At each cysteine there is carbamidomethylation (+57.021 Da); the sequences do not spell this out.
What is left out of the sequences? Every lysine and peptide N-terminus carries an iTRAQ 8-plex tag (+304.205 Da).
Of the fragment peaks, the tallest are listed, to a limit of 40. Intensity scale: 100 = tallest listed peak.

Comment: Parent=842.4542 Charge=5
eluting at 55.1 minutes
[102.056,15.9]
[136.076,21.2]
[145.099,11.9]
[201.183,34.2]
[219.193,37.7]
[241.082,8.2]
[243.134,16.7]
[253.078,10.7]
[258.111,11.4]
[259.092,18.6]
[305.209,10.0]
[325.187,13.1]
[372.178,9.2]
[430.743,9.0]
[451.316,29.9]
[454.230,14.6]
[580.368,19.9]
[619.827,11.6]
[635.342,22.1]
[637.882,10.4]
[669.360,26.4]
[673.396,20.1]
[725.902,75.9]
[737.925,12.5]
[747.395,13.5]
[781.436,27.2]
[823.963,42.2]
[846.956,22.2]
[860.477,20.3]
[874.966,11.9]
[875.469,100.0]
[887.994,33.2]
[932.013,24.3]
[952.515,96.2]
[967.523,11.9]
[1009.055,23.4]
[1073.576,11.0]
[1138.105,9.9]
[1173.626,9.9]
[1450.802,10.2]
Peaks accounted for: 102.056 = imm(E), 241.082 = internal-EE-H2O, 243.134 = internal-EL, 258.111 = internal-QE, 259.092 = internal-EE, 325.187 = internal-PVQ, 372.178 = internal-ELE, 451.316 = y1, 454.230 = internal-PVQE, 580.368 = y4^2+, 619.827 = b9^2+, 637.882 = y5^2+, 669.360 = b10^2+, 673.396 = y6^2+, 725.902 = b11^2+, 737.925 = y7^2+, 747.395 = b4, 781.436 = y8^2+, 823.963 = b13^2+, 846.956 = y9^2+, 860.477 = b5, 875.469 = y10^2+, 887.994 = b14^2+, 932.013 = y11^2+, 952.515 = b15^2+, 967.523 = y12^2+, 1009.055 = b16^2+, 1073.576 = b17^2+, 1138.105 = b18^2+, 1173.626 = b19^2+, 1450.802 = b11
Best match: EQGQLPGSHVLPVQELEEALGMSEADFEKK (0.99)
Mods: only the fixed ones
Elemental formula: C164[13C]21H299N46[15N]3O59S
Calculated monoisotopic mass: 4207.2239 Da
Precursor mass error: +2.5 ppm
Backbone bonds with an ion: 20 of 29
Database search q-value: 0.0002

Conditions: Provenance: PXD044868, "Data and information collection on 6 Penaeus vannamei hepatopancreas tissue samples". Origin (species): Penaeus vannamei. Sample conditions: material: hepatopancreas; treatment: white spot syndrome virus infection; time: 12 h post infection. Protein digestion was performed with trypsin. Instrument of acquisition: Q Exactive HF.